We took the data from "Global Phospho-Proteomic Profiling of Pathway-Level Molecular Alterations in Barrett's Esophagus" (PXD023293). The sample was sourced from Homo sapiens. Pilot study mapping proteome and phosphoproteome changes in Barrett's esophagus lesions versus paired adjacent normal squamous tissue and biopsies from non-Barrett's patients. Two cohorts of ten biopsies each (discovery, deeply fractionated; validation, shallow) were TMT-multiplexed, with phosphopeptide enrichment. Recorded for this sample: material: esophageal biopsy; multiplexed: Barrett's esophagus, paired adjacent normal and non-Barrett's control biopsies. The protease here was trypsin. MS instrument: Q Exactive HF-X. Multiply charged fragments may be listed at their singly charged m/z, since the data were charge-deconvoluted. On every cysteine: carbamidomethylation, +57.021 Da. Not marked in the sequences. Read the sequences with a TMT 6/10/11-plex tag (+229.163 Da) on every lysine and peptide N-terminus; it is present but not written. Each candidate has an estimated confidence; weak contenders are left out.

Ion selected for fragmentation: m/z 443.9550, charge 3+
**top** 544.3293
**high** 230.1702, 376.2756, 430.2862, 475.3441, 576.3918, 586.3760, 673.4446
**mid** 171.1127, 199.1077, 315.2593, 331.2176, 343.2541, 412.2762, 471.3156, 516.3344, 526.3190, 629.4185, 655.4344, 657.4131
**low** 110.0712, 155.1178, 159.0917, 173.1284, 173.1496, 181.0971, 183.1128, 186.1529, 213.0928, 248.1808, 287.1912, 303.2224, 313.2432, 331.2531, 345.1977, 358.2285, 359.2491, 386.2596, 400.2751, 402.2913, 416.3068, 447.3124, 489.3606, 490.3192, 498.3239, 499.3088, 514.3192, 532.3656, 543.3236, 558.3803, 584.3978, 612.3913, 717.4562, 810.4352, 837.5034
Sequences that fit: {"ISNLPTVK": "99%"}
Mods: only the fixed ones
Calculated monoisotopic mass: 1328.8433 Da
Error: -0.1 ppm
Intensity explained: 81%
Backbone bonds with an ion: 7 of 7
Order taken from the database: none
Fragment annotation:
| m/z | ion |
|---|---|
| 376.28 | y1 |
| 475.34 | y2 |
| 576.39 | y3 |
| 673.44 | y4 |
| 343.25 | b1 |
| 430.29 | b2 |
| 544.33 | b3 |
| 657.41 | b4 |
| 359.25 | y1-NH3 |
| 558.38 | y3-H2O |
| 655.43 | y4-H2O |
| 412.28 | b2-H2O |
| 526.32 | b3-H2O |
| 837.50 | b6-H2O |
| 315.26 | a1 |
| 402.29 | a2 |
| 516.33 | a3 |
| 629.42 | a4 |
| 171.11 | int(PT-CO) |
| 181.10 | int(PT-H2O) |
| 199.11 | int(PT) |
| 230.17 | intact tag |